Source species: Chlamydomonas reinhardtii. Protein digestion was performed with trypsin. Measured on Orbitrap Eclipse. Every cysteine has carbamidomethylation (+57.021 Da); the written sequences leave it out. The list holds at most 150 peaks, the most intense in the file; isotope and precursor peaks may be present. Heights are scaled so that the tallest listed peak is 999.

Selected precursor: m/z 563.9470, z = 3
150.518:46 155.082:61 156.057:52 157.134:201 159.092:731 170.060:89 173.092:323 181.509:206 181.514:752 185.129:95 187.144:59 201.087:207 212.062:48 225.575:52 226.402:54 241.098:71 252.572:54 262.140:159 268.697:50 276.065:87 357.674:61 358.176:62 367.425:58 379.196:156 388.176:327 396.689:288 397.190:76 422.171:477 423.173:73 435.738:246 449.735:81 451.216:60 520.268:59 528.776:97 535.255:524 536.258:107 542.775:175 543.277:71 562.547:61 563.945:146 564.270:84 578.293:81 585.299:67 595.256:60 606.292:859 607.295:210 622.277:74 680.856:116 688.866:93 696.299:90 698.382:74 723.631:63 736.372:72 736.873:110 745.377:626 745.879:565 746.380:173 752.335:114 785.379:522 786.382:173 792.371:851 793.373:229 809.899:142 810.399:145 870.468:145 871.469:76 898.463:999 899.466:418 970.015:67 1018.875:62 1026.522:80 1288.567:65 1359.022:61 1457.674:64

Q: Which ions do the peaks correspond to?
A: 262.140 (y2) | 422.171 (y3) | 535.255 (y4) | 606.292 (y5) | 792.371 (y6) | 396.689 (y6^2) | 680.856 (y11^2) | 745.377 (y12^2) | 809.899 (y13^2) | 201.087 (b2) | 357.674 (b6^2) | 785.379 (b7) | 898.463 (b8) | 449.735 (b8^2) | 542.775 (b9^2) | 578.293 (b10^2) | 388.176 (y6-NH3^2) | 736.372 (y12-H2O^2) | 173.092 (a2) | 870.468 (a8) | 563.945 (prec^3) | 157.134 (int AL-CO) | 185.129 (int AL) | 276.065 (int CD) | 159.092 (immonium W) | 397.190 (y6^2 iso1) | 423.173 (y3 iso1) | 536.258 (y4 iso1) | 543.277 (b9^2 iso1) | 607.295 (y5 iso1) | 736.873 (y12-H2O^2 iso1) | 745.879 (y12^2 iso1) | 746.380 (y12^2 iso2) | 786.382 (b7 iso1) | 793.373 (y6 iso1) | 810.399 (y13^2 iso1) | 871.469 (a8 iso1) | 899.466 (b8 iso1)

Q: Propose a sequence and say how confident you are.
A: AEELRDALWALCDK
ID confidence: near certain

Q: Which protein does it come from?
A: Central pair complex 1 (CPC1, Q6J4H1), residues 1246 to 1259.